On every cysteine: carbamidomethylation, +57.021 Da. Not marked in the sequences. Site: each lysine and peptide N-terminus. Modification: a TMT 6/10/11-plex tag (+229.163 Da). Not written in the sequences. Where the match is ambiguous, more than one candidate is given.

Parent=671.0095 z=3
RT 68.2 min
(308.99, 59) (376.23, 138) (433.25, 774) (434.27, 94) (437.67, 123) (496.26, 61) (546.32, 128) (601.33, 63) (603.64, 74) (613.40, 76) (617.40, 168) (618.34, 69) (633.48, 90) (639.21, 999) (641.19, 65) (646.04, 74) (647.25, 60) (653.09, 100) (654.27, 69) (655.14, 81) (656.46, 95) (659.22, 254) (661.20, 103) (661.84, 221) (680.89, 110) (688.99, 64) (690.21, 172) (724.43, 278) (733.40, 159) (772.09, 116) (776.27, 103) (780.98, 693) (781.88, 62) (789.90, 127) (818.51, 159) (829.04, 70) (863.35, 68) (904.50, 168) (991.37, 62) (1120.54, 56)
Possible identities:
1. VDCTASGAENSGSLGK | confident
Mods: only the fixed ones
Elemental formula: C76[13C]8H141N21[15N]2O31S
Precursor error: -1.3 ppm
Explained intensity: 52%
Species: Mus musculus
Fragment ions:
mz,ion
376.23,y1
433.25,y2
546.32,y3
633.48,y4
776.27,b5
863.35,b6
991.37,b8
496.26,b8(2+)
1120.54,b9
661.20,b11(2+)
733.40,b13(2+)
789.90,b14(2+)
818.51,b15(2+)
680.89,b12-H2O(2+)
724.43,b13-H2O(2+)
780.98,b14-H2O(2+)
690.21,b12(2+) or y5
434.27,y2 isotope

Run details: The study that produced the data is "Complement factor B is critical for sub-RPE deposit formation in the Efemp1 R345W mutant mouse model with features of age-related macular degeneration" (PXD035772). Sample: Mus musculus. Digest: trypsin. Which instrument and fragmentation? Orbitrap Fusion Lumos and CID. Expect fragment mass errors of up to 0.5 m/z.